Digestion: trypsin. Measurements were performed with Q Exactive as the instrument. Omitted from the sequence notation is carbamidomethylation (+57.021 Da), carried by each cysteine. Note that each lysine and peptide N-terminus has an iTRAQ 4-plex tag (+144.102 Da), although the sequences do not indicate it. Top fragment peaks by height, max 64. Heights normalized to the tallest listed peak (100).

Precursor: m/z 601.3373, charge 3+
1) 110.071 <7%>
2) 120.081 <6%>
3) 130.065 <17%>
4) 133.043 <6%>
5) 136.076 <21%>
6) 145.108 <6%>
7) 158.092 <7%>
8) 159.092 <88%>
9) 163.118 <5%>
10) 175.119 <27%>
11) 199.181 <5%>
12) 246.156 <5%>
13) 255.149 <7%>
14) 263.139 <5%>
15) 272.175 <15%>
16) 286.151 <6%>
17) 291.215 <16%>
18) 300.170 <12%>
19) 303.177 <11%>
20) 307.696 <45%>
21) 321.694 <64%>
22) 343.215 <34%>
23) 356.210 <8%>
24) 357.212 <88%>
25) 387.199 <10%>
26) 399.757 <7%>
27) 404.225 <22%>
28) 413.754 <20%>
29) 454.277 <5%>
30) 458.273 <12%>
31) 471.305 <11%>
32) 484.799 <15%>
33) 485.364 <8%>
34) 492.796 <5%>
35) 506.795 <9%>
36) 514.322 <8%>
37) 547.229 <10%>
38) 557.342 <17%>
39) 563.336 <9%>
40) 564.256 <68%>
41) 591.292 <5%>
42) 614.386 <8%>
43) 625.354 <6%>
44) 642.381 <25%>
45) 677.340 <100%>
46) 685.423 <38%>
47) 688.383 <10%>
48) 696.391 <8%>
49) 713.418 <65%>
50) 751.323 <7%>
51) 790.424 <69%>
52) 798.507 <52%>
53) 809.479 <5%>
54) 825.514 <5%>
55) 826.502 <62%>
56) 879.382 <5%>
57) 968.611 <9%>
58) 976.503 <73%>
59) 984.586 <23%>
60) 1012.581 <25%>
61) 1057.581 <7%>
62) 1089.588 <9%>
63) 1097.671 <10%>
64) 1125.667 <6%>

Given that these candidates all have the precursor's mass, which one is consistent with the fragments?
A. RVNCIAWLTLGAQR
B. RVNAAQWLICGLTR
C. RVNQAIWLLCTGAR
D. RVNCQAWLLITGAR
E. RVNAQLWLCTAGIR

Option C, RVNQAIWLLCTGAR. b and y ions matched in the spectrum: 3 for A, 2 for B, 20 for C, 5 for D and 14 for E.

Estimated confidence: secure
Ion assignments:
- 677.34: y6
- 357.21: b5++
- 159.09: imm(W)
- 976.50: y8
- 790.42: y7
- 564.26: y5
- 713.42: b5
- 321.69: b4++
- 826.50: b6
- 798.51: a6
- 685.42: a5
- 175.12: y1
- 642.38: b4
- 1012.58: b7
- 984.59: a7
- 404.23: y4
- 413.75: b6++
- 272.18: int IW-CO
- 300.17: int IW
- 303.18: y3
- 547.23: y5-NH3
- 1097.67: a8
- 387.20: y4-NH3
- 1089.59: y9
- 506.80: b7++
- 563.34: b8++
- 696.39: b5-NH3
- 614.39: a4
- 514.32: b3
- 158.09: y1-NH3
- 133.04: imm(C(cam))
- 1125.67: b8
- 145.11: whole tag
- 286.15: y3-NH3
- 625.35: b4-NH3
- 246.16: y2
- 809.48: b6-NH3